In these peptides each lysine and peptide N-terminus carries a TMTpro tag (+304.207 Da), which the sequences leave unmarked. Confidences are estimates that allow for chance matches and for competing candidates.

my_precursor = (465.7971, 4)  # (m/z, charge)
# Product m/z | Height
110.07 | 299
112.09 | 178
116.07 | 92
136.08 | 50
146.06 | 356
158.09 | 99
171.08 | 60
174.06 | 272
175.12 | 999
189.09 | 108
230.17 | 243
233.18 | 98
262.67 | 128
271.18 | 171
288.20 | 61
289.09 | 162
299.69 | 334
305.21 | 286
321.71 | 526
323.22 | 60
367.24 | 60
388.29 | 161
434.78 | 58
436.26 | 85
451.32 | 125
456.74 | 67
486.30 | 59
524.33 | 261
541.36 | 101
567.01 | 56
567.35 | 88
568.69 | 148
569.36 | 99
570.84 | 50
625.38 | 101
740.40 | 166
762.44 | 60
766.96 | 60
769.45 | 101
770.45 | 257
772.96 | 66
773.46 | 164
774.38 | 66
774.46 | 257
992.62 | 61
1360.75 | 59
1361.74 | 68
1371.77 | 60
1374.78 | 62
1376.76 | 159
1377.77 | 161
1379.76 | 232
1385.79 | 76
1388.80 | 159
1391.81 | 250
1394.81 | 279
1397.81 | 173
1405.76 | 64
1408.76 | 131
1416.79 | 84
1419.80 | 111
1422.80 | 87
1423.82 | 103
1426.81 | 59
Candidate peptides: {"MKTGNKIR": "90%"}
Formula: C63[13C]21H149N17[15N]6O20S; Intensity explained: 19%; Bond coverage: 5 of 7; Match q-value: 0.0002; Observed mass: 1859.159 Da; Order taken from the database: T3-N5
Marked peaks:
112.09	imm. R-NH3
158.09	y(1)-NH3
175.12	y(1)
288.20	y(2)
305.21	whole tag
434.78	b(2)^2
436.26	b(1)
570.84	b(5)^2
992.62	y(6)

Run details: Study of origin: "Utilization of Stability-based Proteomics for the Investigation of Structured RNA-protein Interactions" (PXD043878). Sample source (organism): Homo sapiens. Sample details: strain: LNCaP; material: nuclear lysate. Proteins were cut into peptides with trypsin. Acquired on Orbitrap Exploris 480 with HCD.